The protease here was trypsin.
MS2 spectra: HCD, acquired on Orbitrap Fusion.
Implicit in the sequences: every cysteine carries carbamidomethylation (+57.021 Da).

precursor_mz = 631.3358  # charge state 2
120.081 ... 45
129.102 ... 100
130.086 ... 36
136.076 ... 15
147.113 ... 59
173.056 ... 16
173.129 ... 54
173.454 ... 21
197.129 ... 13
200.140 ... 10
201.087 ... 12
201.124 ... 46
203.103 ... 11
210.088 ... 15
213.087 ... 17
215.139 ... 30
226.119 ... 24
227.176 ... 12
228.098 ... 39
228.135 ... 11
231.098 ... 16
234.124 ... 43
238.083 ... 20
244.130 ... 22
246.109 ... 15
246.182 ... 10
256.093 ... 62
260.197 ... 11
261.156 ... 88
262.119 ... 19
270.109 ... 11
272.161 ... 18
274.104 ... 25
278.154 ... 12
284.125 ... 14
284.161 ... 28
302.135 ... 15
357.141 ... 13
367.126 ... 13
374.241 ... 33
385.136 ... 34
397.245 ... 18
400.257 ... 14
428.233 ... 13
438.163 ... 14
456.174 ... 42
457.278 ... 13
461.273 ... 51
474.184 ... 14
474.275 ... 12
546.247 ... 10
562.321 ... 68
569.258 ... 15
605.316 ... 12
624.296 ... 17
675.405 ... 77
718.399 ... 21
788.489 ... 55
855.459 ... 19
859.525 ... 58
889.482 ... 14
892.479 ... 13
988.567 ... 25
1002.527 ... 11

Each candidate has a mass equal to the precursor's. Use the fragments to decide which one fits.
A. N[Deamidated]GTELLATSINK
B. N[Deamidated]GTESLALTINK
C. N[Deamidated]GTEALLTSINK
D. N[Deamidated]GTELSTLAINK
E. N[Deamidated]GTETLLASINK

Choice C, N[Deamidated]GTEALLTSINK.

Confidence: 99%
What each peak is: 147.113 (y1+ +K); 261.156 (y2+ +N); 374.241 (y3+ +I); 461.273 (y4+ +S); 562.321 (y5+ +T); 675.405 (y6+ +L); 788.489 (y7+ +L); 859.525 (y8+ +A); 988.567 (y9+ +E); 173.056 (b2+ +N[Deamidated]G); 274.104 (b3+ +T); 474.184 (b5+ +EA); 129.102 (y1-H2O+); 130.086 (y1-NH3+); 244.130 (y2-NH3+); 256.093 (b3-H2O+); 385.136 (b4-H2O+); 456.174 (b5-H2O+); 569.258 (b6-H2O+); 246.109 (a3+); 173.129 (internal SI-CO); 197.129 (internal LT-H2O); 200.140 (internal IN-CO); 201.087 (internal EA); 201.124 (internal SI); 203.103 (internal TE-CO); 213.087 (internal TE-H2O); 215.139 (internal LT); 227.176 (internal LL); 228.135 (internal IN); 231.098 (internal TE); 284.125 (internal TEA-H2O); 302.135 (internal TEA)